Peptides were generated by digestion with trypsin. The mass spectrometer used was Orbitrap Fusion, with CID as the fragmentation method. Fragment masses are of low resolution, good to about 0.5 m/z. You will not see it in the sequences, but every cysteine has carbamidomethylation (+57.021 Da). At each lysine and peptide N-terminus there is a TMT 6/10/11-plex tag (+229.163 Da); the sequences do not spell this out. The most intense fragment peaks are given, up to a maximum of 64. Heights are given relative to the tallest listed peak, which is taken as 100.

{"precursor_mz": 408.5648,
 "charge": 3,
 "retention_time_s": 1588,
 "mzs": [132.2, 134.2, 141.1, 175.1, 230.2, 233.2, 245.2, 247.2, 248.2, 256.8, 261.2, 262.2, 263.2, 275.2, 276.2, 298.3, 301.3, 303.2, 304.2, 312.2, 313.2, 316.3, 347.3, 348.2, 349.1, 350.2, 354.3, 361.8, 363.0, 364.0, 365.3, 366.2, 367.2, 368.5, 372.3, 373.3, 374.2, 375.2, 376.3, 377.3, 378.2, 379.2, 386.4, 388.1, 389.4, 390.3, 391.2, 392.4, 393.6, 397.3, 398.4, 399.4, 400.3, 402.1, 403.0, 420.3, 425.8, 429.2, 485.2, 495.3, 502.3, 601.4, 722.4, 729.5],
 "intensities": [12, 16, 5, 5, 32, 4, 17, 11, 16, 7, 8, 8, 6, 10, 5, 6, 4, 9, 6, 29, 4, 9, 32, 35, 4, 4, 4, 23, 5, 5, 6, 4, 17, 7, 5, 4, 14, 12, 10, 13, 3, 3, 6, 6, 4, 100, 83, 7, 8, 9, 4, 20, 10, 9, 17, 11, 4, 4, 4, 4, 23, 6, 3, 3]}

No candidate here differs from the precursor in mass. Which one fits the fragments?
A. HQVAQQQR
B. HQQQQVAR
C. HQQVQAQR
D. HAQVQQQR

Candidate C, HQQVQAQR. Matched ions (b and y): 9 for A, 11 for B, 16 for C and 6 for D.

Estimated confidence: secure
Peak labels:
- y1, 175.1
- b2++, 248.2
- y5++, 301.3
- y2, 303.2
- b3++, 312.2
- b4++, 361.8
- y6++, 365.3
- b1, 367.2
- y3, 374.2
- b5++, 425.8
- b2, 495.3
- y4, 502.3
- y5, 601.4
- b4, 722.4
- y6, 729.5